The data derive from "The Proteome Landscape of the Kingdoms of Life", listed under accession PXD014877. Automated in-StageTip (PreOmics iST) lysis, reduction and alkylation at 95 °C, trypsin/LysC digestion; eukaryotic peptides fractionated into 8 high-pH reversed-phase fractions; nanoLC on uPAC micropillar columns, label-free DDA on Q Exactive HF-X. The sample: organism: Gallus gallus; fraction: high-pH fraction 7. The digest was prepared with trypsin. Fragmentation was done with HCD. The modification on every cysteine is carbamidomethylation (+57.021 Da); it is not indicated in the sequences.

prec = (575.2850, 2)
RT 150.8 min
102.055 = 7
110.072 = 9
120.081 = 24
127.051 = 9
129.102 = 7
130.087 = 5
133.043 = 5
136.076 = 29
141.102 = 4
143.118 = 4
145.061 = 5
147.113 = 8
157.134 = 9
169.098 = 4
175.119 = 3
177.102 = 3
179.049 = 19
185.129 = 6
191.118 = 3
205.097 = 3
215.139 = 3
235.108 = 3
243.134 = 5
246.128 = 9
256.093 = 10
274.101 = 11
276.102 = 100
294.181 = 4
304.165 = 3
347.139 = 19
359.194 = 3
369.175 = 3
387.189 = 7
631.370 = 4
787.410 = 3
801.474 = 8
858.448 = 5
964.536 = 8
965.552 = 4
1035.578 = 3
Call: GSEILFGVAPC - high
Mods: only the fixed ones | Calculated monoisotopic mass: 1148.5536 Da | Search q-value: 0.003 | Precursor neutral mass: 1148.555 Da | Cleavage: one end was not made by the enzyme
Identified fragments: {"102.06": "immonium E", "120.08": "immonium F", "127.05": "b2-H2O", "133.04": "immonium C(cam)", "141.10": "int. AP-CO", "145.06": "b2", "169.10": "int. AP", "177.10": "int. FG-CO", "179.05": "y1", "205.10": "int. FG", "215.14": "int. EI-CO", "243.13": "int. EI", "256.09": "b3-H2O", "274.10": "b3", "276.10": "y2", "304.17": "int. FGV", "347.14": "y3", "359.19": "a4", "369.18": "b4-H2O", "387.19": "b4"}